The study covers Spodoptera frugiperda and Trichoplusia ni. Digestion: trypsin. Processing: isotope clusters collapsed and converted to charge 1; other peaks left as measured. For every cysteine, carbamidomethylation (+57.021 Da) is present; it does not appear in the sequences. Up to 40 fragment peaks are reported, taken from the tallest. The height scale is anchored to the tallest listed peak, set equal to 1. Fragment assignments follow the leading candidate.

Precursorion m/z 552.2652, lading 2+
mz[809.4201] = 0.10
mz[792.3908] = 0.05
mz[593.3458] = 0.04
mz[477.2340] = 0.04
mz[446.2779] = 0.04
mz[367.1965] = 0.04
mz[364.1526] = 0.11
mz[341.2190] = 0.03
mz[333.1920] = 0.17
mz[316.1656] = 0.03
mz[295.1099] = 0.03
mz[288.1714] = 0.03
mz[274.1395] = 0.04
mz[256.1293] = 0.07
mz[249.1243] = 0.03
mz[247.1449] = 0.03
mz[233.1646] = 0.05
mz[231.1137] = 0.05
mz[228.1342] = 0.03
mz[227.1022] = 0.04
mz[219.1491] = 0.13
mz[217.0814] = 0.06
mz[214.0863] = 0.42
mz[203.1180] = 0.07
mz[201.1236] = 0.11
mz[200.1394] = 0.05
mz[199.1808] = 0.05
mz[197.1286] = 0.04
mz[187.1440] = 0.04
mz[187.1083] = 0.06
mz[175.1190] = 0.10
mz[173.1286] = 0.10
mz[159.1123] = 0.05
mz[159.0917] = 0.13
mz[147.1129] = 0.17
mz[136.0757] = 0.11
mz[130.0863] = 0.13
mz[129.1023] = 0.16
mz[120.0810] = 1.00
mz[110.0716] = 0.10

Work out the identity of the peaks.
y_1 +K at 147.1129; y_2 +W at 333.1920; y_3 +L at 446.2779; y_4 +F at 593.3458; y_6 +SE at 809.4201; b_2 +FM(+15.99) at 295.1099; y_1-H2O at 129.1023; y_1-NH3 at 130.0863; y_2-NH3 at 316.1656; y_6-NH3 at 792.3908; b_2-CH4SO at 231.1137; int. SE at 217.0814; int. SEF at 364.1526; int. SEFL at 477.2340; Imm-F at 120.0810; Imm-W at 159.0917

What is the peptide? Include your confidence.
FM(+15.99)SEFLWK 99%